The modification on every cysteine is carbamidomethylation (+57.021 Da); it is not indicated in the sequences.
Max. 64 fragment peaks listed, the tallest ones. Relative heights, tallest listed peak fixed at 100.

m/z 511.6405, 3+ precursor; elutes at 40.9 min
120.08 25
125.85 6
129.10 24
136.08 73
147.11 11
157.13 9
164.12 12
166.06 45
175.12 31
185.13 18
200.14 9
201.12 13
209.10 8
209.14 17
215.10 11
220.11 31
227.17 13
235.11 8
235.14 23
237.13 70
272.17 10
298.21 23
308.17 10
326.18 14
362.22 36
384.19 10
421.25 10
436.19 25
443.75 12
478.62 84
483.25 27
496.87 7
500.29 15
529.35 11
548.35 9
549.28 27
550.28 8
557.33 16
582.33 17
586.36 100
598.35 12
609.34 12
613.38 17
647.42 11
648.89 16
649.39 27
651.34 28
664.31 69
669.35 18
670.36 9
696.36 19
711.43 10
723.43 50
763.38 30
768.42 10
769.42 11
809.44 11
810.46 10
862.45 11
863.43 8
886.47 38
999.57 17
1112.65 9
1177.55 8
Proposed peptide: VHALLLYHGLLQR, 99%
Modified residues: none
Mass error: +0.6 ppm
Intensity explained: 47%
Backbone bonds with an ion: 10 of 12
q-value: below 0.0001
Protein match: FHA domain-containing protein (sut-6, O61817)
Organism: Caenorhabditis elegans
Fragment matches: 136.08 immonium Y, 175.12 y1, 209.14 a2, 237.13 b2, 298.21 int. ALL, 308.17 b3, 362.22 y6^2, 421.25 b4, 443.75 y7^2, 478.62 y12^3, 500.29 y8^2, 529.35 y4, 586.36 y5, 613.38 y10^2, 647.42 b6, 648.89 y11^2, 723.43 y6, 886.47 y7, 999.57 y8, 1112.65 y9

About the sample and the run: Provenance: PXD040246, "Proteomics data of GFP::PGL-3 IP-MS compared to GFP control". Taxonomy: Caenorhabditis elegans. The peptides come from proteins digested with trypsin. The instrument in this experiment was Orbitrap Exploris 480; ions were fragmented by HCD.